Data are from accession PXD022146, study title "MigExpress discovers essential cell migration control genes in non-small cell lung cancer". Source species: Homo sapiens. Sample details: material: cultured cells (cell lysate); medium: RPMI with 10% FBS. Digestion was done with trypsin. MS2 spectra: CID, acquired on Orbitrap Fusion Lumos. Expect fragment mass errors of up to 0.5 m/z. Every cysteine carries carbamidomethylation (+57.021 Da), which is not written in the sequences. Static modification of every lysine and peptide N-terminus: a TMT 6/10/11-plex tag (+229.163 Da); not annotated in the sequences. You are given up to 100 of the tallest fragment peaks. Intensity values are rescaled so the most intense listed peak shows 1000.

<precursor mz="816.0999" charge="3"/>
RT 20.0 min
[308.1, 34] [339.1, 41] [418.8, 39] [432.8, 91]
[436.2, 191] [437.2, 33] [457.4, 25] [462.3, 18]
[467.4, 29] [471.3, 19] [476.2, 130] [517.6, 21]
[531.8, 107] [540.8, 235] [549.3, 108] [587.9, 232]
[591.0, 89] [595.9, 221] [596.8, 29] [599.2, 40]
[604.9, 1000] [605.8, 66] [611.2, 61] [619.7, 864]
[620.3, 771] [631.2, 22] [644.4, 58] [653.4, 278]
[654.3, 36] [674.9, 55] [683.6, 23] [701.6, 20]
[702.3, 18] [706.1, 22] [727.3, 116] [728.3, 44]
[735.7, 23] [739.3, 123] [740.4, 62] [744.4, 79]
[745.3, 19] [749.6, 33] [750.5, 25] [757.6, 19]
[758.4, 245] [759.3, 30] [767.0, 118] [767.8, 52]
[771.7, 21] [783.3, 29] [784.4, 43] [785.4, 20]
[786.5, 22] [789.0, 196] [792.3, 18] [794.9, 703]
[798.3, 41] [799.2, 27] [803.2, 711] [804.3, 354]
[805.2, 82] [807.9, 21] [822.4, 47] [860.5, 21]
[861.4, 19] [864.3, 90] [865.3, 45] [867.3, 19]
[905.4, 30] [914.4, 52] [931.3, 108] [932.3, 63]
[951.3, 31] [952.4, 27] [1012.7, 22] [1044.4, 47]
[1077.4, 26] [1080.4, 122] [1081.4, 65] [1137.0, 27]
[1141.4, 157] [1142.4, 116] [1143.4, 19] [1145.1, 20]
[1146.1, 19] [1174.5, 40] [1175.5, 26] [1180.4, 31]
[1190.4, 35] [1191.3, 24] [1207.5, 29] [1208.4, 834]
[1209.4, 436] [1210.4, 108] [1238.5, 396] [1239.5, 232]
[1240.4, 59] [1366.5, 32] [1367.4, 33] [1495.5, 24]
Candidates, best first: {"LQQQHSEQPPLQPSPVM(ox)TR": "high"}
Mods: oxidation on M17; Chemical formula: C102[13C]4H173N30[15N]O33S; Calculated monoisotopic mass: 2445.2637 Da; Error: +5.8 ppm; Bond coverage: 11 of 18; From protein: Torsin-1A-interacting protein 1 (TOR1AIP1, Q5JTV8); Location: 130-148; Observed mass: 2445.278 Da
Ions assigned:
b5++: 432.8
b6++: 476.2
b7-H2O++: 531.8
b7++: 540.8
b3+: 599.2
b8++: 604.9
y11++: 619.7
b9++: 653.4
y12++: 683.6
y6+: 706.1
b4+: 727.3
b4+ 13C: 728.3
y13-H2O++: 739.3
b11++: 758.4
y7+: 803.2
y7+ 13C: 804.3
b12++: 822.4
y15++: 860.5
b5+: 864.3
b5+ 13C: 865.3
y8+: 931.3
y8+ 13C: 932.3
b6+: 951.3
y9+: 1044.4
b7+: 1080.4
b7+ 13C: 1081.4
y10+: 1141.4
y10+ 13C: 1142.4
a8+: 1180.4
b8+: 1208.4
b8+ 13C: 1209.4
y11+: 1238.5
y11+ 13C: 1239.5
y13+: 1495.5